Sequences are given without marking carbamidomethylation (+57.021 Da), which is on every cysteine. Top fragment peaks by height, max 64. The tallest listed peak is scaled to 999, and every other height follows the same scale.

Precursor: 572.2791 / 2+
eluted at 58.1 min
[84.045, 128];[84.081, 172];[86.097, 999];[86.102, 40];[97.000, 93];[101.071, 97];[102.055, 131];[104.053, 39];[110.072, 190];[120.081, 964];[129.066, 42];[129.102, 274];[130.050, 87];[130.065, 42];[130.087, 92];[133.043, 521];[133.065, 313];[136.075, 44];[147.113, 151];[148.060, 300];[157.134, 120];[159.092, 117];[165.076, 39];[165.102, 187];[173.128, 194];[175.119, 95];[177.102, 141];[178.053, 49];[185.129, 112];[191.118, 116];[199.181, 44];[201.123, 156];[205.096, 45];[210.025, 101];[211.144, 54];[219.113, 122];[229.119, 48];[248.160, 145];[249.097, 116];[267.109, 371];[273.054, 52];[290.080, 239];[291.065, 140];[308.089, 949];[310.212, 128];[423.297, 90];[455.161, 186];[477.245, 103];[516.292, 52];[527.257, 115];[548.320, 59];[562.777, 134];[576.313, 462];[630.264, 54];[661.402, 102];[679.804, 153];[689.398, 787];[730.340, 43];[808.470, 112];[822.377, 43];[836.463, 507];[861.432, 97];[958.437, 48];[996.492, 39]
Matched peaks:
148.060,y1 +E
308.089,y2 +C
455.161,y3 +F
267.109,b2 +HE
477.245,b4 +PL
576.313,b5 +V
689.398,b6 +L
836.463,b7 +F
996.492,b8 +C
130.050,y1-H2O
290.080,y2-H2O
249.097,b2-H2O
548.320,a5
661.402,a6
808.470,a7
211.144,internal PL
310.212,internal PLV
423.297,internal PLVL
84.045,immonium E-H2O
86.097,immonium L/I
102.055,immonium E
110.072,immonium H
120.081,immonium F
133.043,immonium C(cam)
Leading candidate: HEPLVLFCE
Confidence: 0.99
Alternatives: n/a
Modified residues: only the fixed ones
Molecular formula: C52H78N12O15S
Calculated mass: 1142.5430 Da
Cleavages seen: 6 of 8
From protein: Transcription intermediary factor 1-beta (TRIM28, Q13263)
Position in protein: 214-222
Organism: Homo sapiens
Measured neutral mass: 1142.544 Da
Termini: one end was not made by the enzyme

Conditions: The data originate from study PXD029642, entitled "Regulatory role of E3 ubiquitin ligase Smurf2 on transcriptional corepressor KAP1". The sample under study is from Homo sapiens. Conditions of this sample: strain: HEK293T; material: cells; genotype: FLAG-KAP1 overexpression. Protein cleavage by trypsin. Instrument = Q Exactive; fragmentation = HCD.